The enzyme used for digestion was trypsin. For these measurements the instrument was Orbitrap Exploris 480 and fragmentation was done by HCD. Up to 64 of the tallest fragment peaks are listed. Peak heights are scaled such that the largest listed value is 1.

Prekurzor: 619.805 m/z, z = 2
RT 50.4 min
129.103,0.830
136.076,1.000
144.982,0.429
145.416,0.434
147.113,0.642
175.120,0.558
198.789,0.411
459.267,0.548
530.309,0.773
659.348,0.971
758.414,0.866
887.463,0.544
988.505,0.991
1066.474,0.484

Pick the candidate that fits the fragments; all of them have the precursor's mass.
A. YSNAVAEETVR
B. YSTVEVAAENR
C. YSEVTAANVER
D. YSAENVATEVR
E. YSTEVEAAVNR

(E)

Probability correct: 99%
Annotated peaks: 136.08: Imm-Y, 175.12: y1, 459.27: y4, 530.31: y5, 659.35: y6, 758.41: y7, 887.46: y8, 988.51: y9